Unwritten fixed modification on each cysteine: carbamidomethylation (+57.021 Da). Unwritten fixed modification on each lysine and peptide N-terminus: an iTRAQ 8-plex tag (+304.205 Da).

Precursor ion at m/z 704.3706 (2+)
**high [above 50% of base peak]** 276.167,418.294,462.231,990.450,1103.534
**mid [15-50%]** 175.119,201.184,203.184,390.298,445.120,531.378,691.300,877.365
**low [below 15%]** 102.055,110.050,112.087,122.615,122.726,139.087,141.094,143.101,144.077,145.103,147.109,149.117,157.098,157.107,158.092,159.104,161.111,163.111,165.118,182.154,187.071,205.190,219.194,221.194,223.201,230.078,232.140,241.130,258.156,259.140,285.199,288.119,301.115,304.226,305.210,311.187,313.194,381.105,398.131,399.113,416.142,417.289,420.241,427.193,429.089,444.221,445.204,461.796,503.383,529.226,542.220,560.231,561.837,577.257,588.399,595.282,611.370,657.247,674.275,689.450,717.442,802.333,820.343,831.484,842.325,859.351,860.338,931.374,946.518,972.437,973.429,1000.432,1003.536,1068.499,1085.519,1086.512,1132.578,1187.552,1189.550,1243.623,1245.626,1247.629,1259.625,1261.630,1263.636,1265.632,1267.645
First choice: LLGENDGETR
How sure: almost certain
Next best: none
PTMs: only the fixed ones
Monoisotopic mass: 1406.7308 Da
Precursor error: -3.0 ppm
Explained intensity: 60%
Source protein: E3 ubiquitin-protein ligase HERC2 (Herc2, A0A0G2JUC9)
Location: 3797-3806
Residues whose order the peaks leave open: none
Matched peaks: immonium E = 102.055 | immonium R-NH3 = 112.087 | y(1)-H2O = 157.107 | y(1)-NH3 = 158.092 | y(1) = 175.119 | internal-GE = 187.071 | internal-ND = 230.078 | y(2)-H2O = 258.156 | y(2)-NH3 = 259.140 | y(2) = 276.167 | internal-GET = 288.119 | internal-GEN = 301.115 | intact tag = 305.210 | a(1) = 390.298 | internal-GEND = 416.142 | b(1) = 418.294 | y(4)-H2O = 444.221 | y(4)-NH3 = 445.204 | y(4) = 462.231 | a(2) = 503.383 | b(2) = 531.378 | y(5)-NH3 = 560.231 | y(5) = 577.257 | b(3) = 588.399 | y(6)-NH3 = 674.275 | a(4) = 689.450 | y(6) = 691.300 | b(4) = 717.442 | y(7)-H2O = 802.333 | y(7) = 820.343 | b(5) = 831.484 | y(8)-H2O = 859.351 | y(8)-NH3 = 860.338 | y(8) = 877.365 | b(6) = 946.518 | y(9)-H2O = 972.437 | y(9)-NH3 = 973.429 | y(9) = 990.450 | b(7) = 1003.536 | b(8) = 1132.578

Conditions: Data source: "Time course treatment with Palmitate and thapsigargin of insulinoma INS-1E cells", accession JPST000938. Organism(s): Rattus rattus. Digestion of the proteins employed trypsin. Acquired on LTQ Orbitrap Velos with HCD.